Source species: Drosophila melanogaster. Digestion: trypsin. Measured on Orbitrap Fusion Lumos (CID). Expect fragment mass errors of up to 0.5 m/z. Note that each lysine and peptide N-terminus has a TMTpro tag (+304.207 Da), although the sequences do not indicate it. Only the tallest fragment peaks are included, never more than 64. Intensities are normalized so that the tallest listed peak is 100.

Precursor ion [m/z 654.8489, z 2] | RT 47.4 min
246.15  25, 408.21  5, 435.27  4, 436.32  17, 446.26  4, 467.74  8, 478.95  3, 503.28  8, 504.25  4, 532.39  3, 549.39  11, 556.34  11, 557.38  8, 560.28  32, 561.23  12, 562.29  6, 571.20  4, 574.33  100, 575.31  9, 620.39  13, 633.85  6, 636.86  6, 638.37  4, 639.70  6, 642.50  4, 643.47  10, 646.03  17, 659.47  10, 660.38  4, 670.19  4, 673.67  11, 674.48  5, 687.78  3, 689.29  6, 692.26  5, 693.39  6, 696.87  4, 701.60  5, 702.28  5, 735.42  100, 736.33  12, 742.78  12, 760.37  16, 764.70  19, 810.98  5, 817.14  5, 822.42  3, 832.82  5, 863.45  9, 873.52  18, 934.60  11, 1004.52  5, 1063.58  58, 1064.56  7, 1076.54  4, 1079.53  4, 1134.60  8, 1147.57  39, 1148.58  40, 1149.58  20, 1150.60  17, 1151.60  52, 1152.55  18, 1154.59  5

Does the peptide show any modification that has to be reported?
No, none to report.

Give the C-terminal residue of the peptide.
R, arginine.

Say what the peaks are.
{"246.15": "y2", "446.26": "y4", "574.33": "y5", "689.29": "y6", "760.37": "y7", "873.52": "y8", "436.32": "b1", "549.39": "b2", "620.39": "b3", "735.42": "b4", "863.45": "b5", "934.60": "b6", "1063.58": "b7", "1134.60": "b8", "556.34": "y5-H2O", "408.21": "a1", "646.03": "prec-H2O++", "575.31": "y5 M+1", "736.33": "b4 M+1", "1064.56": "b7 M+1"}

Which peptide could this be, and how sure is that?
MLADQAEAR
Chance of being right: 99%
Competing matches: none close

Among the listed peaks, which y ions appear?
y2, y4, y5, y6, y7 and y8.

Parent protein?
Large ribosomal subunit protein eL19 (RpL19, P36241), residues 154 to 162.